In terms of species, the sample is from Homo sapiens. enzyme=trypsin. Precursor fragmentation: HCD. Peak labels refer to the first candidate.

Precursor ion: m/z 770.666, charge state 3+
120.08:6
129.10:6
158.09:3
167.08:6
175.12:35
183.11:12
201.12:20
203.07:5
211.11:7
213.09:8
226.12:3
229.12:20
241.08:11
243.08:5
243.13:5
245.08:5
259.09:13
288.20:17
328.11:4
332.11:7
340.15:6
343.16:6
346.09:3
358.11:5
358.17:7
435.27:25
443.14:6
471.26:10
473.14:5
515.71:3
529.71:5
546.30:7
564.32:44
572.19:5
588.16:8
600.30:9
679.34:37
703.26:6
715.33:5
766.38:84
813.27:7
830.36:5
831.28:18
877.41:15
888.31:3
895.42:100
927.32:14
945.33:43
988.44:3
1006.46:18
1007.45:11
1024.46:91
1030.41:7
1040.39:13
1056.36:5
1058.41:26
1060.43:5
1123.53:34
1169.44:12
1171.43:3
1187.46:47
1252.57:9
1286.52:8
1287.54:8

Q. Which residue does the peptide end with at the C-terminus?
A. Arginine, symbol R.

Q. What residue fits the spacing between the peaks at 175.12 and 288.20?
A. Subtraction gives 113.08, which matches the residue mass of leucine or isoleucine (L/I) (113.08).

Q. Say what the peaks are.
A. 175.12 = y1, 288.20 = y2, 435.27 = y3, 564.32 = y4, 679.34 = y5, 766.38 = y6, 895.42 = y7, 1024.46 = y8, 1123.53 = y9, 1252.57 = y10, 243.08 = b2, 358.11 = b3, 473.14 = b4, 588.16 = b5, 831.28 = b7, 888.31 = b8, 945.33 = b9, 1058.41 = b10, 529.71 = b10 2+, 1187.46 = b11, 1286.52 = b12, 158.09 = y1-NH3, 546.30 = y4-H2O, 877.41 = y7-H2O, 1006.46 = y8-H2O, 813.27 = b7-H2O, 927.32 = b9-H2O, 1040.39 = b10-H2O, 1169.44 = b11-H2O, 201.12 = internal EV-CO, 203.07 = internal SD, 211.11 = internal EV-H2O, 229.12 = internal EV, 241.08 = internal EE-H2O, 243.13 = internal IE, 245.08 = internal DE, 259.09 = internal EE, 332.11 = internal ESD, 343.16 = internal DGGI, 346.09 = internal DDD, 120.08 = F immonium, 1287.54 = b12 isotope

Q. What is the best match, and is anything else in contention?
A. (-17.03)-QMDDDKDGGIEVEESDEFIR 0.99

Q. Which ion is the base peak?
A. The signal at m/z 895.42 corresponds to y7, namely the last 7 residues (ESDEFIR), charge 1+.

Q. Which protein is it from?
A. Stromal interaction molecule 2 (STIM2, Q9P246), residues 78 to 97.